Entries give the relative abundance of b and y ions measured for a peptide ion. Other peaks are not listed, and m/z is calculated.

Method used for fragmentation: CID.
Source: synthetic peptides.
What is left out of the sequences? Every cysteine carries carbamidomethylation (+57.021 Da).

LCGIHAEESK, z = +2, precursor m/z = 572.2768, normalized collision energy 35
234.145,15(y2) 274.122,17(b2)
331.143,18(b3) 350.667,4(y6²⁺)
363.187,6(y3) 435.719,10(y8²⁺)
444.228,10(b4) 492.230,13(y4)
499.224,4(b9²⁺) 515.735,39(y9²⁺)
563.267,100(y5) 581.286,6(b5)
652.324,6(b6) 700.326,52(y6)
781.366,13(b7) 813.410,6(y7)
870.432,68(y8) 910.409,34(b8)
997.441,11(b9) 1030.462,3(y9)

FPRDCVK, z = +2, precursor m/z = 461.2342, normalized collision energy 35
147.113,17(y1) 245.128,1(b2)
246.181,4(y2) 338.647,9(b5²⁺)
387.700,45(y6²⁺) 401.230,3(b3)
406.212,60(y3) 516.257,68(b4)
521.239,7(y4) 676.287,23(b5)
677.340,12(y5) 774.393,10(y6)
775.356,100(b6)

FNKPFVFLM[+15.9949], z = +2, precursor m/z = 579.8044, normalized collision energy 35
166.053,6(y1) 262.119,18(b2)
279.137,24(y2) 390.214,18(b3)
426.206,65(y3) 440.739,6(b7²⁺)
449.249,6(y7²⁺) 487.266,9(b4)
497.281,12(b8²⁺) 506.270,6(y8²⁺)
525.274,15(y4) 634.335,15(b5)
672.343,6(y5) 733.403,100(b6)
769.395,85(y6) 880.472,38(b7)
897.490,29(y7) 993.556,59(b8)
1011.533,6(y8)

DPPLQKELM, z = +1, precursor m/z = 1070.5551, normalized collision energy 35
808.420,2(b7) 858.475,2(y7)
921.504,7(b8) 955.528,100(y8)

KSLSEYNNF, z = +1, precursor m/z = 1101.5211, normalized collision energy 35
329.218,2(b3) 394.172,3(y3)
416.250,2(b4) 545.293,32(b5)
557.235,11(y4) 686.278,5(y5)
708.356,66(b6) 773.310,18(y6)
822.399,46(b7) 886.394,19(y7)
936.442,100(b8) 973.426,16(y8)

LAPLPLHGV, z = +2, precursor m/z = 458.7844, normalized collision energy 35
185.128,4(b2) 366.724,100(y7²⁺)
395.265,2(b4) 402.242,1(y8²⁺)
522.303,8(y5) 732.440,14(y7)